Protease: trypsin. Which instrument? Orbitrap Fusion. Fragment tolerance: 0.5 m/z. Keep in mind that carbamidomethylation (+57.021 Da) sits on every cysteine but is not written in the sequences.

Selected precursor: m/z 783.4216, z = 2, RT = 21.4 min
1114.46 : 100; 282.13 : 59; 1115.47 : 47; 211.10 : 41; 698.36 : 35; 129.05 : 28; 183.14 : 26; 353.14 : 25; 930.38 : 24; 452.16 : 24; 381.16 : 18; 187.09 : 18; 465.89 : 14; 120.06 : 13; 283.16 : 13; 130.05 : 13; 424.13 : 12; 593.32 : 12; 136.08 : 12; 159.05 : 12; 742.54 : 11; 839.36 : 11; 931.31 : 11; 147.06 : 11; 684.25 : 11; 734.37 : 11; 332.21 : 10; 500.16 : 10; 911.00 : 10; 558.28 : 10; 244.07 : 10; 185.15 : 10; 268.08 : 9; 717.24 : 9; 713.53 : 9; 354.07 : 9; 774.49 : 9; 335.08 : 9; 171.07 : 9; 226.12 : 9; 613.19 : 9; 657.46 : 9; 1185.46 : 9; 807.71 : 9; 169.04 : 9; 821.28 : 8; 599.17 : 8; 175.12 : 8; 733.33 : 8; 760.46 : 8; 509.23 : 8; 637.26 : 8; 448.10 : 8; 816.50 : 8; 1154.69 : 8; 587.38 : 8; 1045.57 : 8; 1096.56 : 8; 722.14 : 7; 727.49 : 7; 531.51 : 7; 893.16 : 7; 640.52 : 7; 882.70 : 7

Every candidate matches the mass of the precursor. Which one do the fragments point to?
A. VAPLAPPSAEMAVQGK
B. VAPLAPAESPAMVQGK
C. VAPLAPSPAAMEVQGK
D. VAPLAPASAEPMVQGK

C. b and y ions matched in the spectrum: 14 for A, 13 for B, 16 for C and 13 for D.

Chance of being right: 99%
What each peak is: 1114.46 is y(11), 1115.47 is y(11) 13C, 698.36 is y(14)++, 129.05 is y(1)-H2O, 353.14 is a(4), 930.38 is y(9), 452.16 is b(5), 381.16 is b(4), 187.09 is y(2)-NH3, 465.89 is y(9)++, 424.13 is a(5), 593.32 is y(12)++, 931.31 is y(9) 13C, 147.06 is y(1), 332.21 is y(3), 268.08 is b(3), 774.49 is parent-H2O++, 171.07 is b(2), 1185.46 is y(12), 733.33 is b(8), 509.23 is y(10)++, 1096.56 is y(11)-H2O